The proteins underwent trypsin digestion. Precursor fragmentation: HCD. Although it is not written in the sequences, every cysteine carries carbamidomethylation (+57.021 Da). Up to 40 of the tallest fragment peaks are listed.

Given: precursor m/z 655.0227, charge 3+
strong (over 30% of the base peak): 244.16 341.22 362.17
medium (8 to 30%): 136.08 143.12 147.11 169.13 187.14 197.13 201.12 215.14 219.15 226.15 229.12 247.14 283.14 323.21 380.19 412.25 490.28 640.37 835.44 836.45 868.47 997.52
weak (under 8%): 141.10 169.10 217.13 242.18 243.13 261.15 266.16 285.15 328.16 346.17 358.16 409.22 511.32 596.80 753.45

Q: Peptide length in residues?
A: Number of residues: 17.

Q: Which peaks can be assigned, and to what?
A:
| m/z | ion |
|---|---|
| 147.11 | y1 |
| 244.16 | y2 |
| 341.22 | y3 |
| 412.25 | y4 |
| 511.32 | y5 |
| 640.37 | y6 |
| 753.45 | y7 |
| 868.47 | y8 |
| 997.52 | y9 |
| 243.13 | b2 |
| 380.19 | b3 |
| 226.15 | y2-H2O |
| 323.21 | y3-H2O |
| 490.28 | b4-H2O |
| 835.44 | b7-H2O |
| 596.80 | b10-H2O++ |
| 215.14 | a2 |
| 141.10 | internal AP-CO |
| 169.10 | internal AP |
| 201.12 | internal DI-CO |
| 229.12 | internal DI |
| 266.16 | internal HK |
| 328.16 | internal PFT-H2O |
| 346.17 | internal PFT |
| 358.16 | internal IED |

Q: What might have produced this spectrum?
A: ELHKPFTIEDIEVAPPK (confidence 0.99)

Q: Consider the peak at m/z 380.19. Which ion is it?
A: m/z 380.19 is due to b3, that is, the first 3 residues (ELH), charge 1+.